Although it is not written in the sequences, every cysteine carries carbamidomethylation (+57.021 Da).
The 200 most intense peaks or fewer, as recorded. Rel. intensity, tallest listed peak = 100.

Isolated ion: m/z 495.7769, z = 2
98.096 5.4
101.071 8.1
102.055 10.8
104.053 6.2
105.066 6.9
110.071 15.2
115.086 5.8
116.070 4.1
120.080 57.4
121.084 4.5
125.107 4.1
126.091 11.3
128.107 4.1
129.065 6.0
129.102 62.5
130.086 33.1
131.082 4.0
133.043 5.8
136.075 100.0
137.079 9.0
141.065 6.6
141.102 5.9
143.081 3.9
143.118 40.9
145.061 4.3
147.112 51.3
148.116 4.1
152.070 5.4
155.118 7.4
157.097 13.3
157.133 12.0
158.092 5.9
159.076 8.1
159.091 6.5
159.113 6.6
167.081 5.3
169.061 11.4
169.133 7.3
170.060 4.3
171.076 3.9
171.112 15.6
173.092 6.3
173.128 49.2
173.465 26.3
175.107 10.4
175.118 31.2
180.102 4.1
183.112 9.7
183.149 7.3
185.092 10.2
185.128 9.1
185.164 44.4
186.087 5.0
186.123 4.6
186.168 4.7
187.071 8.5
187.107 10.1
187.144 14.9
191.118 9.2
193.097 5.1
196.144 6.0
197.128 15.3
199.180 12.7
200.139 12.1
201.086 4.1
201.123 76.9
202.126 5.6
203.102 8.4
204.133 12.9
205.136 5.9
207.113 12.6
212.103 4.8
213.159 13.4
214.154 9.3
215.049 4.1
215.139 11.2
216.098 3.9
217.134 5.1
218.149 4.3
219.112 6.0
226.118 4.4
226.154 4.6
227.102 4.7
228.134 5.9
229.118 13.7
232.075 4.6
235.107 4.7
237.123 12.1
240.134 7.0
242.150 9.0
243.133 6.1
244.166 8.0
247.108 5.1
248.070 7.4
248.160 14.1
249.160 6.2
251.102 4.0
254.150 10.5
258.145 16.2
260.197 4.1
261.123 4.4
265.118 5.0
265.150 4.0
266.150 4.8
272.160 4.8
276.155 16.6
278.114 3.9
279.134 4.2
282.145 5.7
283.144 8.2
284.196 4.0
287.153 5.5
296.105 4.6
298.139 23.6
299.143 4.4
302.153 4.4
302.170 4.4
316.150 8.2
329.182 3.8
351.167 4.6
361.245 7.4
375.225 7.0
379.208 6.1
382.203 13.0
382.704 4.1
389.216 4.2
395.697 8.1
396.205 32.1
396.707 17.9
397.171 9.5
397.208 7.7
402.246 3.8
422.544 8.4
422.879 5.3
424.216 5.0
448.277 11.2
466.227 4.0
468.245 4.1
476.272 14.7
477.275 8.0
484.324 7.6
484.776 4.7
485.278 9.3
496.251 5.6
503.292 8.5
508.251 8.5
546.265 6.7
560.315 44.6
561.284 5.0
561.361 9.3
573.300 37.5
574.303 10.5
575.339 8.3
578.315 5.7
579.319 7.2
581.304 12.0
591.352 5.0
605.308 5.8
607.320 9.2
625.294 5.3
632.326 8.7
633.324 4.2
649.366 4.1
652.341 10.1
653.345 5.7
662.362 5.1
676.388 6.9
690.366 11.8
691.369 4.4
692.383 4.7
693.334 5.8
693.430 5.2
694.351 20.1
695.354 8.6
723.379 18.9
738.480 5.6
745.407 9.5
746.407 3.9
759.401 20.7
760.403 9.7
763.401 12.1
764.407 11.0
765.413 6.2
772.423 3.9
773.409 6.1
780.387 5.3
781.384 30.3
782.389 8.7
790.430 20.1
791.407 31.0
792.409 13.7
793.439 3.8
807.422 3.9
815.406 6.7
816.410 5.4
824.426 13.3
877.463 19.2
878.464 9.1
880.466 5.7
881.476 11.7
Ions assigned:
ion	m/z
y1 +K	147.11
y2 +T	248.16
y3 +L	361.25
y4 +S	448.28
y5 +L	561.36
y6 +D	676.39
y7 +N	790.43
y8 +S	877.46
b2 +LS	201.12
y1-H2O	129.10
y1-NH3	130.09
y7-H2O	772.42
y7-NH3	773.41
b2-H2O	183.11
b3-NH3	298.14
a2	173.13
int SLT	302.17
int DLS	316.15
y1 iso1	148.12
b2 iso1	202.13
b3-NH3 iso1	299.14
y8 iso1	878.46
Match: LSNDLSLTK, near certain, 99%
Mods: none | Chemical formula: C42H75N11O16 | Calculated monoisotopic mass: 989.5393 Da | Error: -0.1 ppm | Share of listed intensity explained: 20% | Bond coverage: 8 of 8 | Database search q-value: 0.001

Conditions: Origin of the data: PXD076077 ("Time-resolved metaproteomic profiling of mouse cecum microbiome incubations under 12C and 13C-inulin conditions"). The digest was prepared with trypsin. Fragment spectra were generated by HCD and measured on Orbitrap Fusion.